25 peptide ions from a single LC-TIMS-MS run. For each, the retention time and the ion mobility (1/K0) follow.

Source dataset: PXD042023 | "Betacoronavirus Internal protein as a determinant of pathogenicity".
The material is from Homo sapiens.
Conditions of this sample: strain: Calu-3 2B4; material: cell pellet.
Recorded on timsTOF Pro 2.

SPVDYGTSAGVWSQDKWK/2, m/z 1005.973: 35.7 min, 1/K0 1.253
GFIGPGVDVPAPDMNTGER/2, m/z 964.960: 42.1 min, 1/K0 1.120
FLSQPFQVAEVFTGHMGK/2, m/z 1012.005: 48.3 min, 1/K0 1.197
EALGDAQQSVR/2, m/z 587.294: 17.0 min, 1/K0 0.872
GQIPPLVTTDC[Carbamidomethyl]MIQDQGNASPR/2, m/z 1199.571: 40.8 min, 1/K0 1.255
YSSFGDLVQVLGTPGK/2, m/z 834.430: 48.0 min, 1/K0 1.058
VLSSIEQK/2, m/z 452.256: 15.6 min, 1/K0 0.784
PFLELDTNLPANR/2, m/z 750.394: 42.2 min, 1/K0 1.034
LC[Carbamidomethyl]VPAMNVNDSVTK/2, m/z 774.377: 35.9 min, 1/K0 1.005
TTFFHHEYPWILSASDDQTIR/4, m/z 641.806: 42.4 min, 1/K0 0.905
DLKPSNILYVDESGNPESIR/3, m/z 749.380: 40.5 min, 1/K0 0.981
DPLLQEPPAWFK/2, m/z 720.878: 46.9 min, 1/K0 1.020
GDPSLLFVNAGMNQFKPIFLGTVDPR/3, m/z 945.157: 53.6 min, 1/K0 1.043
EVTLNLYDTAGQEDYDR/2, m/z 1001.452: 39.1 min, 1/K0 1.091
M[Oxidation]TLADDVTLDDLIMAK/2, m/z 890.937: 49.5 min, 1/K0 1.120
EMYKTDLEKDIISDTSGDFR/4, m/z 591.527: 39.9 min, 1/K0 0.924
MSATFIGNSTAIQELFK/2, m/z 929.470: 50.4 min, 1/K0 1.129
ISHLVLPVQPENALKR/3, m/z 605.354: 34.8 min, 1/K0 0.922
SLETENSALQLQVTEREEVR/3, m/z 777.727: 34.7 min, 1/K0 0.962
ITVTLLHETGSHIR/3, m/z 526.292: 27.4 min, 1/K0 0.817
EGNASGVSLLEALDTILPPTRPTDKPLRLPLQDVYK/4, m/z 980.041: 53.4 min, 1/K0 1.030
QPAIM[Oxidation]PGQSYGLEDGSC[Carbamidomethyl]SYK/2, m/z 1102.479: 31.7 min, 1/K0 1.200
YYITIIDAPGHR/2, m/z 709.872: 35.2 min, 1/K0 1.042
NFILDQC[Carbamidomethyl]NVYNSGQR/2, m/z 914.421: 36.5 min, 1/K0 1.107
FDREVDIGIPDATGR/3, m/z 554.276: 35.0 min, 1/K0 0.846